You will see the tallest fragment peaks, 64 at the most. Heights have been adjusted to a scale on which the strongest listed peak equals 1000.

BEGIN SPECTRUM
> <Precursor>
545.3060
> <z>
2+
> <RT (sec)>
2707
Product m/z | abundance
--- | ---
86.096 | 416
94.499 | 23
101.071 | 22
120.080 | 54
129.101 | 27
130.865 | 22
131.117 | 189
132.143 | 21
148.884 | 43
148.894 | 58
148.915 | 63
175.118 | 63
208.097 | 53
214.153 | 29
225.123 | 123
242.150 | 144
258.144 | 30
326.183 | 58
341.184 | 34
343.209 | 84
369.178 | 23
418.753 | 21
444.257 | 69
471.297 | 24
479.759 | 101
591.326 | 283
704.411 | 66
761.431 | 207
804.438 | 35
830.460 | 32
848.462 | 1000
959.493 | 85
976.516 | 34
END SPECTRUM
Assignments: 175.118 y1 | 343.209 y3 | 444.257 y4 | 591.326 y5 | 704.411 y6 | 761.431 y7 | 848.462 y8 | 976.516 y9 | 242.150 b2 | 326.183 y3-NH3 | 830.460 y8-H2O | 959.493 y9-NH3 | 479.759 y9-H2O++ | 225.123 b2-NH3 | 369.178 b4-NH3 | 214.153 a2 | 258.144 SGI internal | 86.096 Imm-L/I | 101.071 Imm-Q | 120.080 Imm-F
Possible identities:
- LQSGIFTPAR [very high, 99%]
Mods: none
Molecular formula: C49H80N14O14
Calculated mass: 1088.5978 Da
Cleavages seen: 8 of 9
Species: Toxoplasma gondii
Neutral mass: 1088.597 Da
Residues whose order the peaks leave open: P8-A9

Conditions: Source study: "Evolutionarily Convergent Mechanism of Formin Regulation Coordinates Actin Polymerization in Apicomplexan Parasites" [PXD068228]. The biological material was derived from Toxoplasma gondii ME49. Conditions of this sample: strain: ME49; extract: in-gel tryptic digest. The peptides result from digestion with trypsin. Spectra were acquired on Orbitrap Eclipse.